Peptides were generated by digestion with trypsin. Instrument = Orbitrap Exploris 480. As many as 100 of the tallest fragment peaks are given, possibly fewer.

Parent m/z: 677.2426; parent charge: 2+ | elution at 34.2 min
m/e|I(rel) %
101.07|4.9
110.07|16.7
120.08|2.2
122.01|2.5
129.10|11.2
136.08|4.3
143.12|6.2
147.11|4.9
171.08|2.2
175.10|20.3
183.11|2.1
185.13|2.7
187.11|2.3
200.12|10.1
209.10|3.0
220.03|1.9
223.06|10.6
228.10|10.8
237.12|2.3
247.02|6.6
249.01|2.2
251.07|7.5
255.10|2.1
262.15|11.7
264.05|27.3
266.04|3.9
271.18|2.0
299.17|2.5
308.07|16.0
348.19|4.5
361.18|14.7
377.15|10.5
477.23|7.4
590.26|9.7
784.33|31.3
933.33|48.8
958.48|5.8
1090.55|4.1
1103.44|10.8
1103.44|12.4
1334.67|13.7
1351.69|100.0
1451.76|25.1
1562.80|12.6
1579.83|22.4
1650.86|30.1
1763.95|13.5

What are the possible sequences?
TC[+45.9877]GLC[+45.9877]GHNDGER
Confidence in the match: secure, 99%

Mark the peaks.
361.18 (y3 +GER), 590.26 (y5 +ND), 784.33 (y7 +GH), 933.33 (y8 +C[+45.9877]), 1103.44 (y10 +GL), 308.07 (b3 +TC[+45.9877]G), 223.06 (a2), 110.07 (imm H)

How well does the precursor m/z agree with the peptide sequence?
The calculated m/z comes out at 677.2438, for an error of -1.7 ppm.

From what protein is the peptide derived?
Vitellogenin (E1AW13), residues 1619 to 1630; number of other genes with the same peptide: 1.